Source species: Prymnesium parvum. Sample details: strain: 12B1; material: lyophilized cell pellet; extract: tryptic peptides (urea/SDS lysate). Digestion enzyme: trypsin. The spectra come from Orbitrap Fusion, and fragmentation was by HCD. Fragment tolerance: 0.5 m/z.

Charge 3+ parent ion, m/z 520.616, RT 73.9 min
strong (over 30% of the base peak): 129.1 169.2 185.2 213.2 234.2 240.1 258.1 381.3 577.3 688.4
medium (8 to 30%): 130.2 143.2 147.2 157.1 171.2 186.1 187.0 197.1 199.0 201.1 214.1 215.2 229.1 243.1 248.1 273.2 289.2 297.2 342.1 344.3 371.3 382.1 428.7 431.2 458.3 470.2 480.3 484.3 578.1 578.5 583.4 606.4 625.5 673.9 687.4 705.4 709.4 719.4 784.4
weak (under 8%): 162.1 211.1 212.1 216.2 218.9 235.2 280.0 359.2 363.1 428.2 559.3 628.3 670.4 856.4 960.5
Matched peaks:
* 577.3 = y(5)
* 381.3 = y(3)
* 129.1 = y(1)-H2O
* 185.2 = a(2)
* 213.2 = b(2)
* 234.2 = y(2)
* 688.4 = y(6)-NH3
* 147.2 = y(1)
* 583.4 = b(5)
* 578.1 = y(5)+i
* 470.2 = b(4)
* 709.4 = b(7)-H2O
* 289.2 = y(5)^2
* 480.3 = y(4)
* 342.1 = b(3)
* 382.1 = y(3)+i
* 687.4 = y(6)-H2O
* 428.7 = b(8)^2
* 705.4 = y(6)
* 670.4 = b(6)
* 363.1 = y(3)-H2O
* 559.3 = y(5)-H2O
* 960.5 = y(9)-NH3
Leading candidate: VLEQLSGQQPVFSK
Estimated probability: 99%
Backbone bonds with an ion: 11 of 13
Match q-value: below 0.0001
Protein's organism: Prymnesium parvum
Observed mass: 1558.826 Da